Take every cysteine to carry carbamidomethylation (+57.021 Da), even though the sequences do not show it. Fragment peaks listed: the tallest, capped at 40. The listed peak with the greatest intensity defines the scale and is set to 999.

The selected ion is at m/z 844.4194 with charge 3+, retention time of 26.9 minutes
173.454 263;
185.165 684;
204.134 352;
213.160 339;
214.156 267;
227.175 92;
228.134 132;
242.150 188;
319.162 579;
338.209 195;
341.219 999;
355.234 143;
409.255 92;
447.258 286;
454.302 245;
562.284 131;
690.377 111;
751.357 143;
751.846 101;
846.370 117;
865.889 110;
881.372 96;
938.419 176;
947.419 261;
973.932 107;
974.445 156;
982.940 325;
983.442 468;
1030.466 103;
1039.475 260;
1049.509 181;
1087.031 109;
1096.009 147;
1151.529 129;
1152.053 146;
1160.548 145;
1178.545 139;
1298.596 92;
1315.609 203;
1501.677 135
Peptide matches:
- LVQLIAYNDWHETEEKDKN(deam)GK (0.99)
Calculated monoisotopic mass: 2530.2340 Da; Error: +0.9 ppm; Matched intensity: 87%; Neutral mass: 2530.236 Da; Stretches of unproven order: L1-V2, N8-D9, T13-E15, G20-K21
Fragment annotation: [(341.219, "b3"), (185.165, "a2"), (319.162, "y3"), (983.442, "y16(2+) 13C"), (204.134, "y2"), (213.160, "b2"), (982.940, "y16(2+)"), (447.258, "y4"), (214.156, "internal QL-CO"), (947.419, "y15(2+)"), (1039.475, "y17(2+)"), (454.302, "b4"), (1315.609, "y11"), (242.150, "internal QL"), (1049.509, "y9"), (938.419, "y15-H2O(2+)"), (1096.009, "y18(2+)"), (1160.548, "y10-H2O"), (355.234, "internal QLI"), (751.357, "y12(2+)"), (1178.545, "y10"), (1501.677, "y12"), (228.134, "internal VQ"), (562.284, "y5"), (1151.529, "y19-NH3(2+)"), (690.377, "y6"), (865.889, "y14(2+)"), (1087.031, "y18-H2O(2+)"), (973.932, "y16-H2O(2+)"), (1030.466, "y17-H2O(2+)"), (227.175, "internal LI"), (1298.596, "y11-NH3")]

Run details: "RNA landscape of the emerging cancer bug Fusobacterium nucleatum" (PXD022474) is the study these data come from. Taxon: Fusobacterium nucleatum subsp. nucleatum ATCC 23726. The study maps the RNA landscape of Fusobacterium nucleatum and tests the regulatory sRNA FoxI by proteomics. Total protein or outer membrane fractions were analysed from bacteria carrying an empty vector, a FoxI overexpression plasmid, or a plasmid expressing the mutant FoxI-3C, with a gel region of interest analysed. Sample conditions: strain: ATCC 23726. Digest: trypsin. How were the spectra acquired? On Orbitrap Fusion, using HCD.